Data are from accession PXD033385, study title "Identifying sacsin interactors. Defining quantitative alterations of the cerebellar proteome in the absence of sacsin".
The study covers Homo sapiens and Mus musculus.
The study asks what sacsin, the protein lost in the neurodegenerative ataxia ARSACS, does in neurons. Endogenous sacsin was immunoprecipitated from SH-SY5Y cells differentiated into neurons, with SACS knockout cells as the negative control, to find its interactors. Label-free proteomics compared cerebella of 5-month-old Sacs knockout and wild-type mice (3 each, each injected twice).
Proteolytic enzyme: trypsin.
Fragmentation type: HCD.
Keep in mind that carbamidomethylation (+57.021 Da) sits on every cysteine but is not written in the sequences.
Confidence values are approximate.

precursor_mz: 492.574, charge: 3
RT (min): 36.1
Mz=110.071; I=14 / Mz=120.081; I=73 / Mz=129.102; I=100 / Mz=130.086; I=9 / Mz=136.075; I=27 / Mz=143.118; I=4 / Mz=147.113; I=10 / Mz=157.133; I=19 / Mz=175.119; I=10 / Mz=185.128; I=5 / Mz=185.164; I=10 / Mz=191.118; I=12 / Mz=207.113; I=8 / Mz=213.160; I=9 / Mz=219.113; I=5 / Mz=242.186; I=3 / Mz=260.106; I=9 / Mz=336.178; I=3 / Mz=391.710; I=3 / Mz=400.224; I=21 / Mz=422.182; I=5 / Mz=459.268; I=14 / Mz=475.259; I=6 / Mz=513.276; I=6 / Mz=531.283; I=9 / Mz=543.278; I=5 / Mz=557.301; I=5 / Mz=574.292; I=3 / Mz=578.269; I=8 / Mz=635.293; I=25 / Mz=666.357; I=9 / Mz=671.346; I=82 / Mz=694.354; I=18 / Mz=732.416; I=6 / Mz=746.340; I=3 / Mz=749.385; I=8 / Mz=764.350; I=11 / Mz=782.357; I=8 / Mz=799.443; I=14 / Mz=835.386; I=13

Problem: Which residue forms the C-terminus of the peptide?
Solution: Arginine, R.

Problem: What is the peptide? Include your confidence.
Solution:
  RSSLSYFGGVCSR 99%

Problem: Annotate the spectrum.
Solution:
120.081: imm F
136.075: imm Y
175.119: y1
422.182: y3
513.276: b5-H2O
531.283: b5
578.269: y5
635.293: y6
666.357: a6
694.354: b6
764.350: y7-H2O
782.357: y7